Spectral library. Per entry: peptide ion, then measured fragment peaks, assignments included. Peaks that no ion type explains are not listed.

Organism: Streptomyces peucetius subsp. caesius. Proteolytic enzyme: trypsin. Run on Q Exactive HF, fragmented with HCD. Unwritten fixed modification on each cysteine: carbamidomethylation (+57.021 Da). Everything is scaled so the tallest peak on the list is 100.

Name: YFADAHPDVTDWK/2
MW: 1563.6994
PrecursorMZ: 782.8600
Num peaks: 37
110.072 27 Imm-H
120.081 29 Imm-F
129.102 17 y_1-H2O
130.086 22 y_1-NH3
136.076 100 Imm-Y
147.113 23 y_1
159.092 50 Imm-W
209.103 11 internal AH
213.087 11 internal PD
283.144 68 a_2
311.139 26 b_2
312.156 9 internal PDV
316.164 21 y_2-NH3
324.129 6 internal DAH
333.192 76 y_2
334.139 11 internal FAD
448.218 8 y_3
497.204 10 b_4
499.245 6 y_8²⁺
528.229 23 internal PDVTD
540.244 5 a_5
549.263 8 y_4
568.242 5 b_5
648.336 12 y_5
677.304 29 a_6
705.299 35 b_6
714.311 7 internal PDVTDW
842.404 7 y_7-H2O
860.414 73 y_7
917.379 5 b_8
979.460 6 y_8-H2O
997.466 14 y_8
1016.442 5 b_9
1068.501 10 y_9
1183.533 7 y_10
1232.517 25 b_11
1254.564 13 y_11
Match probability: 0.99